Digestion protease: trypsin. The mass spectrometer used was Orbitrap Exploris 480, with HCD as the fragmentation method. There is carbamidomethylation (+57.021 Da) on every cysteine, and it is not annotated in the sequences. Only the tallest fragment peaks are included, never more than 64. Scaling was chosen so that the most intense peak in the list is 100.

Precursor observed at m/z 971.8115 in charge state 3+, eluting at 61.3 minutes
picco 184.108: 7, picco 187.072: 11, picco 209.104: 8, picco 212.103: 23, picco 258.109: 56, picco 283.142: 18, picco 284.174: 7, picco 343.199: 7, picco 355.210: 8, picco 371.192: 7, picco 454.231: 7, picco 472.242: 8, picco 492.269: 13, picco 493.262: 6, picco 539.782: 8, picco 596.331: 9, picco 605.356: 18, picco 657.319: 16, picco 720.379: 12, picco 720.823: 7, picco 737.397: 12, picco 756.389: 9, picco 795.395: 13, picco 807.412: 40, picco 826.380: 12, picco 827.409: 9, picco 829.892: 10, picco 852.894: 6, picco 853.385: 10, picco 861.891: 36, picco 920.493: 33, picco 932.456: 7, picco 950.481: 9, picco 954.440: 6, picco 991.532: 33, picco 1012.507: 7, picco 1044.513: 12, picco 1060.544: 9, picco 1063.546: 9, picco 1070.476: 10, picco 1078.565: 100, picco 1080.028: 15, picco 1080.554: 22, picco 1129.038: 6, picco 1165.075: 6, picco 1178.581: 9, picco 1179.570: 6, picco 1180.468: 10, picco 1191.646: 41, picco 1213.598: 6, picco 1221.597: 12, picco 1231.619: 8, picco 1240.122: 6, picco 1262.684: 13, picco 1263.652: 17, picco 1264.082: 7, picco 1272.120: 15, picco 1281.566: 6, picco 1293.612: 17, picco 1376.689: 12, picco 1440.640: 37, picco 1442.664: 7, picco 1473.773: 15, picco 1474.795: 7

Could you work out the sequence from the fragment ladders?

Precursor m/z = 971.8115, charge = 3+, neutral mass = 2912.413 Da.

y ions read from the C-terminal end; the starting point is water plus a proton (19.018):
y2 284.174: +265.156 = tentatively H + K, order unknown
y3 355.210: +71.036 = A
y4 492.269: +137.059 = H
y5 605.356: +113.087 = L/I
y6 720.379: +115.023 = D
y7 807.412: +87.033 = S
y8 920.493: +113.081 = L/I
y9 991.532: +71.039 = A
y10 1078.565: +87.033 = S
y11 1191.646: +113.081 = L/I
y12 1262.684: +71.038 = A
y14 1473.773: +211.089 = tentatively N + P, order unknown
From the last y ion to the intact peptide (MH+): 1439.65 = an unassigned stretch

With a proton (1.007) as the starting point, the b ladder from the N-terminus reads:
b(n) 187.072: +186.065 = tentatively W, or A + D, or E + G, order unknown
b(n) 258.109: +71.037 = A
b(n) 371.192: +113.083 = L/I
b(n) 472.242: +101.050 = T
b(n) 657.319: +185.077 = tentatively A + N, or G + Q, order unknown
b(n) 756.389: +99.070 = V
b(n) 1063.546: +307.157 = an unassigned stretch
b(n) 1178.581: +115.035 = D
b(n) 1293.612: +115.031 = D
b(n) 1440.640: +147.028 = M(+15.99)

These singly charged ions give only part of the sequence: {186.065}ALT{185.077}V{307.157}DDM[+15.9949]{211.089}ALSALSDLHA{265.156}. L stands for leucine or isoleucine, which have the same mass.

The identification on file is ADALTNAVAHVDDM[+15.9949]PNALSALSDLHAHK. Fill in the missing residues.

AD weighs 186.064, for the gap of 186.065.
NA weighs 185.080, for the gap of 185.077.
AHV weighs 307.164, for the gap of 307.157.
PN weighs 211.096, for the gap of 211.089.
HK weighs 265.154, for the gap of 265.156.
Whole peptide: calculated 2912.409 Da, measured 2912.413.

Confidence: firm
Peaks accounted for:
internal PN-CO	184.108
b2	187.072
internal AH	209.104
internal PN	212.103
b3	258.109
internal PNA	283.142
y2	284.174
a4	343.199
y3	355.210
b4	371.192
b5-H2O	454.231
b5	472.242
y4	492.269
y10++	539.782
y11++	596.331
y5	605.356
b7	657.319
y6	720.379
b14++	720.823
y14++	737.397
b8	756.389
y7	807.412
b16++	826.380
b17-H2O++	852.894
b17-NH3++	853.385
b17++	861.891
y8	920.493
prec-CH4SO+++	950.481
y9	991.532
y10-H2O	1060.544
b11	1063.546
y10	1078.565
b12	1178.581
y11	1191.646
y23++	1221.597
y24-CH4SO++	1240.122
y12	1262.684
y24++	1272.120
b13	1293.612
b14	1440.640
y14	1473.773